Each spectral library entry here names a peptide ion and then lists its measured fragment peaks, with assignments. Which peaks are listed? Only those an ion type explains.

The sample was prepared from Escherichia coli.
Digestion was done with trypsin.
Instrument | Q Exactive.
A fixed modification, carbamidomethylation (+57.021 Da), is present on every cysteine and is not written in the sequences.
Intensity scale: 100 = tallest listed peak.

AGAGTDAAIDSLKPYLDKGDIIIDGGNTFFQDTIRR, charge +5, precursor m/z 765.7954
129.066 52 b(2)+
141.066 8 int. GT-H2O
159.076 13 int. GT
175.119 20 y(1)+
186.087 11 int. GAG
187.071 15 int. DA
200.103 20 b(3)+
201.123 13 int. SL
212.103 13 int. AGT-H2O
217.082 10 int. TD
229.118 11 int. ID
230.114 7 int. AGT
233.128 13 int. PY-CO
242.186 8 int. LK
256.093 16 int. GTD-H2O
257.124 12 b(4)+
258.108 29 int. DAA
261.123 20 int. PY
273.180 16 y(4)++
274.103 16 int. GTD
288.119 18 int. TDA
298.139 15 int. IDS-H2O
300.155 7 int. AID
316.150 15 int. IDS
327.129 12 int. QDT-H2O
345.140 15 int. QDT
359.156 10 int. TDAA
371.192 10 int. DAAI
387.188 9 int. AIDS
416.177 17 int. DKGD
489.234 11 int. PYLD
526.225 8 b(7)-H2O+
545.352 28 y(4)+
597.263 10 b(8)-H2O+
617.331 16 int. PYLDK
706.358 100 y(12)++
755.363 6 y(13)-NH3++
762.389 6 parent-NH3^5
763.871 64 y(13)++
811.902 8 y(14)-NH3++
820.414 99 y(14)++
867.949 8 y(15)-H2O++
876.955 64 y(15)++
885.458 62 y(23)+++
918.478 13 y(7)-NH3+
928.157 14 y(24)+++
933.497 42 y(16)++
991.008 23 y(17)++
994.864 12 y(26)+++
1019.522 56 y(18)++
1033.203 42 y(27)+++
1070.896 11 y(28)+++
1083.570 29 y(19)++
1094.577 7 y(29)+++
1094.913 20 y(29)+++ isotope
1141.080 19 y(20)++
1197.628 6 y(21)++
1198.127 13 y(21)++ isotope
1279.659 15 y(10)-H2O+
1319.178 7 y(23)-NH3++
1327.681 56 y(23)++
1411.710 8 y(12)+
Chance of being right: 0.99

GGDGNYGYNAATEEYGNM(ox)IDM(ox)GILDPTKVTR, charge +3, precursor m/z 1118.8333
136.076 10 imm(Y)
172.072 4 int. GN
175.119 11 y(1)+
269.088 7 b(4)-H2O+
276.167 10 y(2)+
287.099 7 b(4)+
335.135 5 int. GNY
351.219 5 y(6)++
375.234 12 y(3)+
383.130 5 b(5)-H2O+
384.115 25 b(5)-NH3+
401.142 7 b(5)+
406.171 5 int. GYNA
503.328 6 y(4)+
536.211 5 a(6)+
546.197 4 b(6)-H2O+
547.177 15 b(6)-NH3+
550.326 5 y(10)++
564.206 10 b(6)+
604.198 10 b(7)-NH3+
683.421 7 y(6)-H2O+
701.431 100 y(6)+
784.290 7 b(8)+
816.458 16 y(7)+
864.951 4 y(16)-CH4SO++
881.310 4 b(9)-NH3+
896.950 5 y(16)++
897.450 7 y(16)++ isotope
929.541 24 y(8)+
952.345 11 b(10)-NH3+
969.373 4 b(10)+
978.479 11 y(17)++
1098.519 6 y(19)-H2O++
1099.643 13 y(10)+
1161.570 8 y(21)-CH4SO++
1162.068 12 y(21)-CH4SO++ isotope
1182.685 5 y(11)-CH4SO+
1183.686 7 y(11)-CH4SO+ isotope
1193.568 7 y(21)++
1246.687 9 y(11)+
1247.685 13 y(11)+ isotope
1297.715 7 y(12)-CH4SO+
1361.711 13 y(12)+
1364.152 12 y(25)-CH4SO++
1396.151 12 y(25)++
1410.787 5 y(13)-CH4SO+
1728.897 5 y(16)-CH4SO+
Chance of being right: 0.99